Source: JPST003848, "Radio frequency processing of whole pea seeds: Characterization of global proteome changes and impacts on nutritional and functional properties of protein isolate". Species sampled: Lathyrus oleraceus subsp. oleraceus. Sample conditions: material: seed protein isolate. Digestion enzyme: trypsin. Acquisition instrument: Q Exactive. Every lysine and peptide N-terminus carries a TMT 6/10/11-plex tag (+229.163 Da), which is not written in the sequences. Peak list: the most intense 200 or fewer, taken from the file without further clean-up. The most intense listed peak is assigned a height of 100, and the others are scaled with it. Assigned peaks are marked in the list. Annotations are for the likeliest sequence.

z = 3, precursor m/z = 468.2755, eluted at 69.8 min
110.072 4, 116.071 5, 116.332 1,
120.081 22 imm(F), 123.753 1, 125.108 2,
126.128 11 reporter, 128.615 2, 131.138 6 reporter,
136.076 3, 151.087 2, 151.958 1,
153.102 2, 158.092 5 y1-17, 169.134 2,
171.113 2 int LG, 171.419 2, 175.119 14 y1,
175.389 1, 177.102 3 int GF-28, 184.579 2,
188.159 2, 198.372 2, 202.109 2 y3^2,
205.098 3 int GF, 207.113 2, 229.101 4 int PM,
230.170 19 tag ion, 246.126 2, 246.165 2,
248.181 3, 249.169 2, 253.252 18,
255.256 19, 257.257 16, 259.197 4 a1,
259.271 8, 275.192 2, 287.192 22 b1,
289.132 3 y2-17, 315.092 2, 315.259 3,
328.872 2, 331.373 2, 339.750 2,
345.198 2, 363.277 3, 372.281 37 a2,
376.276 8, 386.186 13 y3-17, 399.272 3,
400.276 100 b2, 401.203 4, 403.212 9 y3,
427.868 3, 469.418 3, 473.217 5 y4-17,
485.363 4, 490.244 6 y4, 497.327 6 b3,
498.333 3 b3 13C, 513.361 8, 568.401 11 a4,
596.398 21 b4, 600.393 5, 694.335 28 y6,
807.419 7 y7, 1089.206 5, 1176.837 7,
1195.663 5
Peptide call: GIPVLGFSPMR
Assignment confidence: almost certain, 99%
Modifications: only the fixed ones
Elemental formula: C62[13C]4H108N15[15N]O15S
Bonds covered: 8 of 10
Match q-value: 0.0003
Protein: N-acyl-aliphatic-L-amino acid amidohydrolase (KIW84_022447, A0A9D4YEF2)